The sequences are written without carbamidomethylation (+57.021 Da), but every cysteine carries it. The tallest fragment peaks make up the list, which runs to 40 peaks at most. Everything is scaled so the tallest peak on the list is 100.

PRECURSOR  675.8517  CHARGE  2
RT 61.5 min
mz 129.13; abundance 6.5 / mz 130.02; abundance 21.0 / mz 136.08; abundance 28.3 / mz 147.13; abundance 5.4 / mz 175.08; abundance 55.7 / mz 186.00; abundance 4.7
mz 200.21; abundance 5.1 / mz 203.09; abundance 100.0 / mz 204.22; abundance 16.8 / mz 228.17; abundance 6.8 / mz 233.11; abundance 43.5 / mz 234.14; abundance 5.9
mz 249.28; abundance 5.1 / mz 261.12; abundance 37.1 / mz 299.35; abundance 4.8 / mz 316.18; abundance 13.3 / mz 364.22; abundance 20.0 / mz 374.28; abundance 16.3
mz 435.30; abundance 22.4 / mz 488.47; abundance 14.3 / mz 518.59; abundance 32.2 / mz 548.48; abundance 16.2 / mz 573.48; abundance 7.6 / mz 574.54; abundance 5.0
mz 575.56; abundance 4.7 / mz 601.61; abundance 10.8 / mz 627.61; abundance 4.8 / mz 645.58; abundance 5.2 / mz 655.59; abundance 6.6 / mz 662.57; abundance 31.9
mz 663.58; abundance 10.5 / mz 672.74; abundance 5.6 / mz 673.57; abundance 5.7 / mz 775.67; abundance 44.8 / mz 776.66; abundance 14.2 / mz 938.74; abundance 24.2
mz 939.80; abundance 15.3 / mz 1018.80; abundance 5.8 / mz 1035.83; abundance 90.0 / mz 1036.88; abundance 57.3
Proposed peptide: MAIPYLNLACGK
Certainty: very high
Other possibilities: n/a
Mods: only the fixed ones
Molecular formula: C60H99N15O16S2
Calculated mass: 1349.6836 Da
Error: +3.9 ppm
Intensity explained: 73%
Precursor neutral mass: 1349.689 Da
Residues the ladder does not order: M1-A2, C10-G11
Matched peaks: 129.13 y1-H2O | 136.08 Imm-Y | 147.13 y1 | 175.08 a2 | 203.09 b2 | 299.35 b3-NH3 | 316.18 b3 | 364.22 y3 | 435.30 y4 | 518.59 y9++ | 548.48 y5 | 645.58 y6-NH3 | 662.57 y6 | 663.58 y6 isotope | 775.67 y7 | 776.66 y7 isotope | 938.74 y8 | 939.80 y8 isotope | 1018.80 y9-NH3 | 1035.83 y9 | 1036.88 y9 isotope

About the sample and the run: The origin of the sample is Sus scrofa domesticus. Conditions of this sample: strain: Yorkshire; material: seminal plasma extracellular vesicles; extract: ultracentrifugation-isolated vesicles, urea lysis, FASP trypsin digest. The digesting enzyme was trypsin. Peptides were fragmented with HCD and the spectra were recorded on Orbitrap Fusion. Fragments were measured at unit resolution, so match them within 0.5 m/z.